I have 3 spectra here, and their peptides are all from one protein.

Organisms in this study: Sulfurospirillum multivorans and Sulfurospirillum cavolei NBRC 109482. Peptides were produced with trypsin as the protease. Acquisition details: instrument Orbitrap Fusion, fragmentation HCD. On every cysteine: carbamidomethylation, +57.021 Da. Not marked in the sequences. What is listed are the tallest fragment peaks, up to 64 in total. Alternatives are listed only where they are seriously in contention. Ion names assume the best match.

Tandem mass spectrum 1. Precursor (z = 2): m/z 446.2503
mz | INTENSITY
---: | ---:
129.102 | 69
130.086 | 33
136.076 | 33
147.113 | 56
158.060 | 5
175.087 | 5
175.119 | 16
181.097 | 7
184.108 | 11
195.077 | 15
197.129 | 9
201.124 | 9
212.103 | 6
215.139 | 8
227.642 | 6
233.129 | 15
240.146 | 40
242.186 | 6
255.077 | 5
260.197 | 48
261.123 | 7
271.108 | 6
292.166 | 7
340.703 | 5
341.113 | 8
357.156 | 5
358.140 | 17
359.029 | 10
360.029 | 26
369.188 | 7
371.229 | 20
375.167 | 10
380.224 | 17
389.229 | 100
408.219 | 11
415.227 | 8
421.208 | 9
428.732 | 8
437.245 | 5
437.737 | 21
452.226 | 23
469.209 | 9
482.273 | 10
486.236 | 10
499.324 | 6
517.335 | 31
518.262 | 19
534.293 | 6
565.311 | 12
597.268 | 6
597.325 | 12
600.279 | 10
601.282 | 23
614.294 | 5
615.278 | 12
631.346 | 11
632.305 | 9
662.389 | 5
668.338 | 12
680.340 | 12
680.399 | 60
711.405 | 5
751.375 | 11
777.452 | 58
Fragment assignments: 147.113 = y1 +K, 260.197 = y2 +L, 517.335 = y4 +KE, 680.399 = y5 +Y, 340.703 = y5^2, 777.452 = y6 +P, 389.229 = y6^2, 212.103 = b2 +NP, 375.167 = b3 +Y, 632.305 = b5 +KE, 129.102 = y1-H2O, 130.086 = y1-NH3, 242.186 = y2-H2O, 371.229 = y3-H2O, 499.324 = y4-H2O, 662.389 = y5-H2O, 380.224 = y6-H2O^2, 195.077 = b2-NH3, 357.156 = b3-H2O, 358.140 = b3-NH3, 486.236 = b4-NH3, 614.294 = b5-H2O, 615.278 = b5-NH3, 184.108 = a2, 437.245 = parent-H2O^2, 437.737 = parent-NH3^2, 233.129 = internal PY-CO, 261.123 = internal PY, 292.166 = internal YK, 421.208 = internal YKE, 518.262 = internal PYKE, 534.293 = internal YKEL, 631.346 = internal PYKEL, 136.076 = imm Y
Proposed peptides:
#1 NPYKELK | 0.98

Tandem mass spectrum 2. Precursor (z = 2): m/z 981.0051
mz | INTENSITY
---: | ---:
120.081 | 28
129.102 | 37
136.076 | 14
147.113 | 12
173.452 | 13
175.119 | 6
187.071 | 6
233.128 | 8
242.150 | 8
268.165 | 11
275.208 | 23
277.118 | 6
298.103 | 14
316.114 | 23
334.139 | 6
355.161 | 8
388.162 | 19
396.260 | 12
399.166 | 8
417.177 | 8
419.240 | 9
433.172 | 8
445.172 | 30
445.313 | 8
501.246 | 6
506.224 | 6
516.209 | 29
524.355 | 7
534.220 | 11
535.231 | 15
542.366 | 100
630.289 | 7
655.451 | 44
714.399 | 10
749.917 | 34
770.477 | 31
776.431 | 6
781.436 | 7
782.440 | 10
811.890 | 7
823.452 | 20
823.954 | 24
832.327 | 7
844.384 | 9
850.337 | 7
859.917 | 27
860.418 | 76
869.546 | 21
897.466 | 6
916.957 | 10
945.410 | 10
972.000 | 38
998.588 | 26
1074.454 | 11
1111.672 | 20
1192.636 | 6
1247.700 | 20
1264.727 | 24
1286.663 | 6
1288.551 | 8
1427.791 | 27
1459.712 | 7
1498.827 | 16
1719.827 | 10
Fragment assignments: 147.113 = y1 +K, 275.208 = y2 +K, 445.313 = y4 +GI, 542.366 = y5 +P, 655.451 = y6 +L, 770.477 = y7 +D, 869.546 = y8 +V, 998.588 = y9 +E, 1111.672 = y10 +I, 1264.727 = y11 +H[+15.9949], 1427.791 = y12 +Y, 714.399 = y12^2, 1498.827 = y13 +A, 749.917 = y13^2, 823.452 = y14^2 +F, 187.071 = b2 +EG, 316.114 = b3 +E, 534.220 = b5 +FA, 850.337 = b7 +YH[+15.9949], 129.102 = y1-H2O, 1247.700 = y11-NH3, 298.103 = b3-H2O, 445.172 = b4-H2O, 516.209 = b5-H2O, 832.327 = b7-H2O, 945.410 = b8-H2O, 1074.454 = b9-H2O, 1288.551 = b11-H2O, 506.224 = a5, 972.000 = parent-H2O^2, 268.165 = internal LPG, 277.118 = internal EF, 334.139 = internal GEF, 388.162 = internal AYH[+15.9949], 396.260 = internal PGIK, 501.246 = internal AYH[+15.9949]I, 535.231 = internal FAYH[+15.9949], 120.081 = imm F, 136.076 = imm Y, 823.954 = y14^2 13C
Proposed peptides:
#1 EGEFAYH[+15.9949]IEVDLPGIKK | 0.90

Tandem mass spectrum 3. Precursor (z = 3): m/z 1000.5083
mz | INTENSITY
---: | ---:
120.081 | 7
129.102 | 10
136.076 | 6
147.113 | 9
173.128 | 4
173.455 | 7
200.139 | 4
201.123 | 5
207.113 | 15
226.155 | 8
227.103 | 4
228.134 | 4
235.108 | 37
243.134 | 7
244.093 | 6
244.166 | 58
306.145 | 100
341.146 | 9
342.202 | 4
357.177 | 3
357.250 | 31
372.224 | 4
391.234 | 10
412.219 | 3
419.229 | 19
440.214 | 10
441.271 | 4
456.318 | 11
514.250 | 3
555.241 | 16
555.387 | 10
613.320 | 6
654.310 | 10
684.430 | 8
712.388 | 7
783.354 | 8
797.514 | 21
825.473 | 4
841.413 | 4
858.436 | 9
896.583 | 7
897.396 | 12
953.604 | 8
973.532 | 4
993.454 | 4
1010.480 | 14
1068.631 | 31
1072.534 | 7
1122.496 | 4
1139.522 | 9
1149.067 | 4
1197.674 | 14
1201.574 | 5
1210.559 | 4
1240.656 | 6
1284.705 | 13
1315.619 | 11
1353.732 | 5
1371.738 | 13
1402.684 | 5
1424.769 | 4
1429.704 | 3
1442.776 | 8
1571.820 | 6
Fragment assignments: 147.113 = y1 +K, 244.166 = y2 +P, 357.250 = y3 +L, 456.318 = y4 +V, 555.387 = y5 +V, 684.430 = y6 +E, 797.514 = y7 +L, 896.583 = y8 +V, 953.604 = y9 +G, 1068.631 = y10 +N[+0.9840], 1197.674 = y11 +E, 1284.705 = y12 +S, 1371.738 = y13 +S, 1442.776 = y14 +A, 1571.820 = y15 +E, 235.108 = b2 +SF, 306.145 = b3 +A, 419.229 = b4 +L, 858.436 = b8, 1072.534 = b10 +DV, 1201.574 = b11 +E, 1315.619 = b12 +N, 129.102 = y1-H2O, 226.155 = y2-H2O, 1353.732 = y13-H2O, 1424.769 = y14-H2O, 841.413 = b8-NH3, 207.113 = a2, 391.234 = a4, 200.139 = internal NI-CO, 227.103 = internal PE, 228.134 = internal NI, 243.134 = internal IE, 244.093 = internal EN, 341.146 = internal PEN, 342.202 = internal VLE, 357.177 = internal ENI, 440.214 = internal PENV, 441.271 = internal VLEV, 555.241 = internal PENVD, 654.310 = internal PENVDV, 120.081 = imm F
Proposed peptides:
#1 SFALPENVDVENIEASSEN[+0.9840]GVLEVVLPK | 0.99

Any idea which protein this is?
Heat shock protein Hsp20 (SMUL_0547, A0AA86AL32, Sulfurospirillum multivorans).

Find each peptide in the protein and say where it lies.
NPYKELK (7-13), EGEFAYHIEVDLPGIKK (43-59), SFALPENVDVENIEASSENGVLEVVLPK (101-128).

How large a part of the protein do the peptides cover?
They cover 52 of 142 residues (37%).